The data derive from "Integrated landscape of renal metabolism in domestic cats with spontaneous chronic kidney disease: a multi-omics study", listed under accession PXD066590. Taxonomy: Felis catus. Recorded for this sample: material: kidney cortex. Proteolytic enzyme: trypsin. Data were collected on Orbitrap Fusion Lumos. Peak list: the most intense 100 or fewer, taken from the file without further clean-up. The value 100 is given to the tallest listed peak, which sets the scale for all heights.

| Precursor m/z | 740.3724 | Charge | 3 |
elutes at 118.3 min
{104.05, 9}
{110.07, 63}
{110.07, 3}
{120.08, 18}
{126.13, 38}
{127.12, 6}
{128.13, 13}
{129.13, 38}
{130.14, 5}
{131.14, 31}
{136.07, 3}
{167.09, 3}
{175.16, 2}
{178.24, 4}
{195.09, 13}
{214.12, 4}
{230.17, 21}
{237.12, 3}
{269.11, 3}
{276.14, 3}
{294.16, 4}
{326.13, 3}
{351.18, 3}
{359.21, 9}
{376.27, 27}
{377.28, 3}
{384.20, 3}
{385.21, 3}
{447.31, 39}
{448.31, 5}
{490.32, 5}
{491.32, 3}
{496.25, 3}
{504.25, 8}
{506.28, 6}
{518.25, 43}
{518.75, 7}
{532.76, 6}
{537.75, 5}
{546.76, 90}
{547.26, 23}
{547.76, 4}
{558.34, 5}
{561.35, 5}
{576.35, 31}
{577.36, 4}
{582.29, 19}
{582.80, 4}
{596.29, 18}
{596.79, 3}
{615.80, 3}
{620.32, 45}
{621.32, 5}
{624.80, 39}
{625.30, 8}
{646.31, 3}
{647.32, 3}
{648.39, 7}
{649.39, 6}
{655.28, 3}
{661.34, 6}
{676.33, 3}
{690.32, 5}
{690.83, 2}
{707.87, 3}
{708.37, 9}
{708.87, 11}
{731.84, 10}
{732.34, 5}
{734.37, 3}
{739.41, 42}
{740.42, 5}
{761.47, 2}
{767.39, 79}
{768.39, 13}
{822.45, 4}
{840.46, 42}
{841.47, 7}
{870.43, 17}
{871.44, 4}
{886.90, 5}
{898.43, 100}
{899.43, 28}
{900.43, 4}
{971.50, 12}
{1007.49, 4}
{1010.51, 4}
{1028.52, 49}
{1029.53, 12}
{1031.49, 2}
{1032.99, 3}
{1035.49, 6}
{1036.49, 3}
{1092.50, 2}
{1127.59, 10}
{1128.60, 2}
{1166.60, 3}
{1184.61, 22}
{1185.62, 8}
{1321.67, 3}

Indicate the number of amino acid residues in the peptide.
A total of 15 residues.

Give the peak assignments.
104.05: imm. M, 110.07: imm. H, 120.08: imm. F, 126.13: reporter ion, 127.12: reporter ion, 128.13: reporter ion, 129.13: reporter ion, 130.14: reporter ion, 131.14: reporter ion, 136.07: imm. Y, 167.09: int HG-CO, 195.09: int HG, 214.12: int GVG, 230.17: intact tag, 269.11: int MH, 294.16: int HGV, 326.13: int MHG, 351.18: int HGVG, 359.21: b1, 376.27: y1, 377.28: y1 iso1, 447.31: y2, 448.31: y2 iso1, 506.28: b2, 518.25: b6++, 518.75: b6++ iso1, 537.75: b7-H2O++, 546.76: b7++, 547.26: b7++ iso1, 547.76: b7++ iso2, 558.34: y3-H2O, 576.35: y3, 577.36: y3 iso1, 596.29: b8++, 596.79: b8++ iso1, 615.80: b9-H2O++, 620.32: b3, 621.32: b3 iso1, 624.80: b9++, 625.30: b9++ iso1, 661.34: y10++, 690.32: b10++, 690.83: b10++ iso1, 731.84: b11-H2O++, 732.34: b11-H2O++ iso1, 734.37: precursor-H2O+++, 767.39: b4, 768.39: b4 iso1, 822.45: y5-H2O, 840.46: y5, 841.47: y5 iso1, 870.43: a5, 871.44: a5 iso1, 886.90: b13++, 898.43: b5, 899.43: b5 iso1, 900.43: b5 iso2, 971.50: y6, 1007.49: a6, 1010.51: y7-H2O, 1028.52: y7, 1029.53: y7 iso1, 1035.49: b6, 1036.49: b6 iso1, 1092.50: b7, 1127.59: y8, 1128.60: y8 iso1, 1166.60: y9-H2O, 1184.61: y9, 1185.62: y9 iso1, 1321.67: y10

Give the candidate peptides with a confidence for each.
[+229.1629]-EFNFMHGVGMTYEAK[+229.1629]
Est. probability: 99%

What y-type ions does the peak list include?
y1, y2, y3, y5, y6, y7, y8, y9 and y10.

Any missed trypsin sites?
Zero missed sites.

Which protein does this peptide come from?
Trans-1,2-dihydrobenzene-1,2-diol dehydrogenase (BAX, A0ABI7Y9R1), residues 277 to 291.

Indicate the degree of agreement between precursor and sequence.
From the calculated m/z, 740.3725, an error of -0.1 ppm follows.